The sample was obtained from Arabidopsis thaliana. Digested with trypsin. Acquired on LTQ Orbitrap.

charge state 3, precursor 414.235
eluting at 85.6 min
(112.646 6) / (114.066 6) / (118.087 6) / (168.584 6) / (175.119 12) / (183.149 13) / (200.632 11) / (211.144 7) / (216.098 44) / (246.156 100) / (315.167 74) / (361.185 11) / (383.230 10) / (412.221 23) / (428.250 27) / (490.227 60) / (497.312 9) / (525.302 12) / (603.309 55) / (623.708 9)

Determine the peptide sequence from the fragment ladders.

Precursor neutral mass is 1239.683 Da (m/z 414.235, charge state 3+).

The y series is read from the C-terminus and starts from water plus a proton (19.018):
y1 175.119: +156.101 = R
y2 246.156: +71.037 = A
y3 361.185: +115.029 = D
y4 490.227: +129.042 = E
y5 603.309: +113.082 = L/I
Delta (MH+ - last y): 637.38 = a gap that this step does not resolve

For the b series, read from the N-terminus and start from a proton (1.007):
b2 216.098: +215.091 = possibly N + T, or Q + S (order not shown)
b3 315.167: +99.069 = V
b4 428.250: +113.083 = L/I
b5 525.302: +97.052 = P

The complement of y 603.309 lies 113.09 from b 525.302: L/I

So far the sequence reads <gap 215.091>VLPLLEDAR, with masses in place of the unread parts. Mass does not tell L from I, so L stands for either.

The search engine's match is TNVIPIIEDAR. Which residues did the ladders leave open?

TN weighs 215.091, for the gap of 215.091.
Whole peptide: calculated 1239.682 Da, measured 1239.683.

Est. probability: 0.99
Annotated peaks: y(1)+ 175.12, int IP-CO 183.15, int IP 211.14, b(2)+ 216.10, y(2)+ 246.16, b(3)+ 315.17, y(3)+ 361.19, b(4)+ 428.25, y(4)+ 490.23, b(5)+ 525.30, y(5)+ 603.31